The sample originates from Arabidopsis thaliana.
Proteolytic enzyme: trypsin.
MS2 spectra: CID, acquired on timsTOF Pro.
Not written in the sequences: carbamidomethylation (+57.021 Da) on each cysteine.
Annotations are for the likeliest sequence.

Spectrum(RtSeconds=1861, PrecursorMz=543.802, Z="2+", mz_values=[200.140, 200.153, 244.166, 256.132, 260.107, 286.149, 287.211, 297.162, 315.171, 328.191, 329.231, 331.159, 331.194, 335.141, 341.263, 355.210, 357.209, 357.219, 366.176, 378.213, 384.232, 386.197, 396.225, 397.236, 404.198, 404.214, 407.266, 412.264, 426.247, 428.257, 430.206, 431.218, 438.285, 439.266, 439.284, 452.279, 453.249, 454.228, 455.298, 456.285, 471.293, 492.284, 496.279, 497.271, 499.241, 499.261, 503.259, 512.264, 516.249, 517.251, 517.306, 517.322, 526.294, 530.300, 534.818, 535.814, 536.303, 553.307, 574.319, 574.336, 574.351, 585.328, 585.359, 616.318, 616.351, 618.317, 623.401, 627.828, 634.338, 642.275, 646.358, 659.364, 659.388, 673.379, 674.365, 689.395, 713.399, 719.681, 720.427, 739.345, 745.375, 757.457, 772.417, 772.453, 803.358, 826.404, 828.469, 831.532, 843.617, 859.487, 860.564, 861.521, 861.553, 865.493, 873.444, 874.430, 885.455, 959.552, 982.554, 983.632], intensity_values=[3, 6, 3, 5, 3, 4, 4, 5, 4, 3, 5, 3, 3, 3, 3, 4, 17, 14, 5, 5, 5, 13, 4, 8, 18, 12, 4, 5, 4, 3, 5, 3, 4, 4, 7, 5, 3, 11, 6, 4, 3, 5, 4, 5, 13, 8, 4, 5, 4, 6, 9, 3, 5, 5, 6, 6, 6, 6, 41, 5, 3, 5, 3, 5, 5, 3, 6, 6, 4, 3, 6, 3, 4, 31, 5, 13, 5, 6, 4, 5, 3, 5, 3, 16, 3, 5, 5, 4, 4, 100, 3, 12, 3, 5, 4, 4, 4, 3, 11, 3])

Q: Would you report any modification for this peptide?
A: No modifications to list.

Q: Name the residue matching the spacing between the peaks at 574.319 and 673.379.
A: The match is valine (V): gap 99.060, residue mass 99.068.

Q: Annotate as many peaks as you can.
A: 244.166 = y2+ +PK, 404.198 = y3+ +C, 503.259 = y4+ +V, 574.319 = y5+ +A, 673.379 = y6+ +V, 772.453 = y7+ +V, 859.487 = y8+ +S, 315.171 = b3+ +NIS, 378.213 = y7-NH3++, 297.162 = b3-H2O+, 396.225 = b4-H2O+, 496.279 = b5-NH3+, 826.404 = b8-NH3+, 200.140 = a2+, 357.219 = SVVA internal

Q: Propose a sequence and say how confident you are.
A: NISVVAVCPK, probability 99%

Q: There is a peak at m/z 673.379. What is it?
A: m/z 673.379 is identified as y6+, representing the last 6 residues (VAVCPK), charge 1+.